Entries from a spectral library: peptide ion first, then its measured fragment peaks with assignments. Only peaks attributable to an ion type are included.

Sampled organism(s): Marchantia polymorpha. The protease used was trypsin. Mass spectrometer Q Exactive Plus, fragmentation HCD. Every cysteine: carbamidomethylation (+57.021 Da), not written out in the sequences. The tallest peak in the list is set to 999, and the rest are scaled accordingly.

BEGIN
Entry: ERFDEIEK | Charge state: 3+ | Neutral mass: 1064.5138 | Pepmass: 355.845
102.055; I=564 a1
112.087; I=112 imm R-NH3
120.081; I=975 imm F
129.102; I=999 y1-H2O
130.086; I=418 y1-NH3
147.112; I=687 y1
258.144; I=980 y2-H2O
268.139; I=492 b2-H2O
269.120; I=128 b2-NH3
276.155; I=452 y2
286.151; I=169 b2
389.238; I=268 y3
415.207; I=234 b3-H2O
500.274; I=205 y4-H2O
518.282; I=82 y4
530.234; I=594 b4-H2O
548.245; I=359 b4
659.276; I=227 b5-H2O
677.286; I=198 b5
END
Est. probability: 99%

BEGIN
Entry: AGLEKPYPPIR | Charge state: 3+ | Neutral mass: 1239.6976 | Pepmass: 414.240
101.071; I=237 a2
102.055; I=496 imm E
112.087; I=122 imm R-NH3
129.066; I=438 b2
136.076; I=469 imm Y
158.092; I=121 y1-NH3
175.119; I=999 y1
241.657; I=215 y4++
288.202; I=150 y2
371.191; I=298 b4
435.764; I=102 y7++
482.308; I=500 y4
585.340; I=280 y10++
742.423; I=995 y6
END
Est. probability: 99%

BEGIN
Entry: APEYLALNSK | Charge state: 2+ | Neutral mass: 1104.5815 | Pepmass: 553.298
102.055; I=667 imm E
129.102; I=837 y1-H2O
130.086; I=256 y1-NH3
136.075; I=521 imm Y
141.102; I=649 a2
147.112; I=434 y1
169.097; I=570 b2
234.144; I=186 y2
298.138; I=261 b3
348.189; I=259 y3
390.164; I=229 internal-PEY
461.272; I=218 y4
508.770; I=146 y9-H2O++
517.779; I=999 y9++
532.308; I=430 y5
645.393; I=394 y6
808.457; I=917 y7
937.499; I=582 y8
END
Est. probability: 99%

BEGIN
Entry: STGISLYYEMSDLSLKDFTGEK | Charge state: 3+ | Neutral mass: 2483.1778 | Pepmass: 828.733
104.053; I=61 imm M
120.081; I=154 imm F
129.102; I=237 y1-H2O
130.086; I=91 y1-NH3
136.075; I=712 imm Y
143.118; I=478 internal-GI-CO
147.112; I=208 y1
161.092; I=416 a2
171.076; I=253 b2-H2O
171.112; I=166 internal-GI
173.128; I=192 internal-IS-CO
189.086; I=483 b2
201.122; I=664 internal-IS
228.097; I=946 b3-H2O
229.118; I=299 internal-DL
246.108; I=655 b3
258.145; I=164 y2-H2O
265.119; I=66 internal-YE-CO
277.154; I=88 internal-LY
293.112; I=176 internal-YE
299.139; I=200 internal-YY-CO
327.133; I=152 internal-YY
333.176; I=167 y3
341.181; I=84 b4-H2O
359.193; I=186 b4
364.185; I=227 internal-SLY
371.228; I=56 internal-GISL
428.213; I=167 b5-H2O
434.223; I=122 y4
446.225; I=132 b5
456.177; I=163 internal-YYE
569.307; I=61 y10++
581.291; I=207 y5
670.335; I=90 y12++
670.836; I=99 y12++ 13C
678.305; I=51 y6-H2O
696.319; I=202 y6
735.859; I=337 y13++
791.370; I=81 y14-H2O++
800.376; I=299 y14++
823.057; I=78 precursor-NH3+++
824.412; I=263 y7
873.401; I=92 y15-NH3++
881.912; I=882 y15++
937.498; I=131 y8
954.433; I=74 y16-H2O++
954.938; I=95 y16-NH3++
963.444; I=999 y16++
1019.985; I=313 y17++
1024.527; I=357 y9
1054.485; I=82 y18-H2O++
1063.500; I=967 y18++
1137.614; I=169 y10
1148.546; I=274 y20++
1252.639; I=205 y11
1339.672; I=395 y12
1470.706; I=285 y13
1599.746; I=164 y14
END
Est. probability: 99%

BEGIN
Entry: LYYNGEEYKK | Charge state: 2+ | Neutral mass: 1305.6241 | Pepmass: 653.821
129.102; I=262 y1-H2O
130.086; I=89 y1-NH3
136.075; I=978 imm Y
147.112; I=161 y1
249.159; I=999 a2
275.207; I=80 y2
277.153; I=322 b2
278.113; I=35 internal-YN
292.165; I=80 internal-YK
301.114; I=25 internal-NGE
316.114; I=36 internal-GEE
438.271; I=84 y3
507.229; I=57 y8-NH3++
515.745; I=170 y8++
567.312; I=65 y4
597.277; I=177 y9++
644.812; I=29 precursor-H2O++
753.377; I=210 y6
850.389; I=63 y7-NH3
867.417; I=281 y7
1013.447; I=61 y8-NH3
1030.482; I=654 y8
1193.536; I=111 y9
END
Est. probability: 99%

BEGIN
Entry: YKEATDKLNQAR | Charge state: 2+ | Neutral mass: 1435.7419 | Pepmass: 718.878
101.071; I=161 imm Q
136.076; I=220 imm Y
175.119; I=312 y1
292.165; I=538 b2
374.214; I=111 y3
403.197; I=108 b3-H2O
421.208; I=336 b3
475.220; I=281 b4-NH3
488.258; I=219 y4
492.246; I=123 b4
508.776; I=134 y9++
564.296; I=390 y10-H2O++
573.298; I=717 y10++
601.340; I=310 y5
637.346; I=736 y11++
708.318; I=190 b6
709.871; I=481 precursor-H2O++
729.437; I=653 y6
844.456; I=403 y7
945.513; I=545 y8
1016.546; I=722 y9
1127.580; I=248 y10-H2O
1128.565; I=138 y10-NH3
1145.589; I=999 y10
END
Est. probability: 99%